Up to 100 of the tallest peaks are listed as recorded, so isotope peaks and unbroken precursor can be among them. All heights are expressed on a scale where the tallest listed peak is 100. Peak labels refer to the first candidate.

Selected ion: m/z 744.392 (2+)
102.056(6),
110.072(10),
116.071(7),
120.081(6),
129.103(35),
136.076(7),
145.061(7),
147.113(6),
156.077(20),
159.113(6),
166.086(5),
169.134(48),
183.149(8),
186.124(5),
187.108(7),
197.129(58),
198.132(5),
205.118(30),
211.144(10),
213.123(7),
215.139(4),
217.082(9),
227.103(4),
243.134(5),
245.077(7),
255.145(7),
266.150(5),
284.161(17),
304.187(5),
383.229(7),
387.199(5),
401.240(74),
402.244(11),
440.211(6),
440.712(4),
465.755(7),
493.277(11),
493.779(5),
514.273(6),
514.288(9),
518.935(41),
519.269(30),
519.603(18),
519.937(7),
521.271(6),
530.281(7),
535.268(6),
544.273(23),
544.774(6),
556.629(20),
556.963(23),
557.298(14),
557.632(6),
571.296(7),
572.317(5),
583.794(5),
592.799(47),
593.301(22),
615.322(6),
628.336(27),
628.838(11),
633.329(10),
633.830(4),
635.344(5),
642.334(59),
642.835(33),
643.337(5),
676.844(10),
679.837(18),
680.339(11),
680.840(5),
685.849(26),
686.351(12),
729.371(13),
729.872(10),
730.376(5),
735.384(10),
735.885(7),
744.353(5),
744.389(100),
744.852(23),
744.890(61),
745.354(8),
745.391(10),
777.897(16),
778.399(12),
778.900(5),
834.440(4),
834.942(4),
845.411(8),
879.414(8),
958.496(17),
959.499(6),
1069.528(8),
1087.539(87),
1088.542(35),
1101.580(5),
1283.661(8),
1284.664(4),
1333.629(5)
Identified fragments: 205.118 -> y2 | 304.187 -> y3 | 401.240 -> y4 | 530.281 -> y5 | 1101.580 -> y11 | 145.061 -> b2 | 387.199 -> b5 | 572.317 -> b7 | 845.411 -> b10 | 958.496 -> b11 | 1087.539 -> b12 | 544.273 -> b12^2 | 592.799 -> b13^2 | 1283.661 -> b14 | 642.334 -> b14^2 | 685.849 -> b15^2 | 187.108 -> y2-H2O | 383.229 -> y4-H2O | 514.273 -> y10-NH3^2 | 635.344 -> y13-NH3^2 | 1069.528 -> b12-H2O | 535.268 -> b12-H2O^2 | 583.794 -> b13-H2O^2 | 633.329 -> b14-H2O^2 | 676.844 -> b15-H2O^2 | 735.384 -> precursor-H2O^2 | 744.389 -> precursor^2 | 169.134 -> int. PV-CO | 186.124 -> int. GK | 197.129 -> int. PV | 215.139 -> int. EI-CO | 227.103 -> int. EP | 243.134 -> int. EI | 266.150 -> int. PVS-H2O | 284.161 -> int. PVS | 102.056 -> imm. E | 198.132 -> int. PV+i | 402.244 -> y4+i | 544.774 -> b12^2+i | 593.301 -> b13^2+i | 633.830 -> b14-H2O^2+i | 642.835 -> b14^2+i | 643.337 -> b14^2+2i | 686.351 -> b15^2+i | 735.885 -> precursor-H2O^2+i | 744.890 -> precursor^2+i | 745.391 -> precursor^2+2i | 959.499 -> b11+i | 1088.542 -> b12+i | 1284.664 -> b14+i
Putative peptide: GSGGKGKSGEIEPVSV
Confidence: 99%
Calculated monoisotopic mass: 1486.7627 Da
Intensity explained: 63%
Backbone bonds with an ion: 9 of 15
Measured neutral mass: 1486.769 Da

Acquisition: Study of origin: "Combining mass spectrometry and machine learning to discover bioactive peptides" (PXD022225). The sample is from Mus musculus. Peptidome map of seven metabolically active mouse tissues (liver, muscle, ileum, brain, pancreas, epididymal and subcutaneous fat) from four diabetes-research mouse groups: leptin receptor-deficient db/db versus db/+ on C57BL/KS, and C57BL/6J on low-fat versus high-fat diet, with 12 animals per group. The data were used to train a machine learning model that ranks candidate bioactive peptides, some of which were then tested for function. No protease digestion was performed before the peptides were measured. MS/MS fragmentation: HCD.